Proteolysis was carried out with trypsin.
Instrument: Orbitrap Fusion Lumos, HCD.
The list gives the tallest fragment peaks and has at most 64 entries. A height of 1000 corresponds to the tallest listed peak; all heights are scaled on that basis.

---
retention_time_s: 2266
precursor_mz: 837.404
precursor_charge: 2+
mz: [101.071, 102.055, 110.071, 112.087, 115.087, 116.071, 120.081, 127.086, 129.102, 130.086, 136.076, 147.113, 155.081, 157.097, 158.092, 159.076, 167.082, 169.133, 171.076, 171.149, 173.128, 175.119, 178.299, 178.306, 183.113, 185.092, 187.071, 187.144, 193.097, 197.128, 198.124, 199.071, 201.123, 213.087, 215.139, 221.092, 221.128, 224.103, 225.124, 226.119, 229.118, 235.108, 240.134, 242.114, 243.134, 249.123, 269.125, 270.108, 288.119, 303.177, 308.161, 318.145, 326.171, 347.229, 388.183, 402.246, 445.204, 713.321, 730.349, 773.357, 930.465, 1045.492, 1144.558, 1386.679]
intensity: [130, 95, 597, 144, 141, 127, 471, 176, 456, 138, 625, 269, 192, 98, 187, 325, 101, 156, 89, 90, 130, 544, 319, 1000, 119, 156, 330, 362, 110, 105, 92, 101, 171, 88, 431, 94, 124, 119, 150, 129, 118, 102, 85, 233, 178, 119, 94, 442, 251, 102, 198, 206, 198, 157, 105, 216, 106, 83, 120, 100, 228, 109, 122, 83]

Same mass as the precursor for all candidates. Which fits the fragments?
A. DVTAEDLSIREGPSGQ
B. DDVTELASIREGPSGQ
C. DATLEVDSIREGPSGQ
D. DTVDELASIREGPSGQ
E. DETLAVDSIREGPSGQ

Candidate C: DATLEVDSIREGPSGQ.

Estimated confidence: 99%
Ions assigned: [(388.183, "y4"), (445.204, "y5"), (730.349, "y7"), (930.465, "y9"), (1045.492, "y10"), (1144.558, "y11"), (1386.679, "y13"), (187.071, "b2"), (288.119, "b3"), (713.321, "y7-NH3"), (270.108, "b3-H2O"), (159.076, "a2"), (101.071, "imm Q"), (102.055, "imm E"), (112.087, "imm R-NH3")]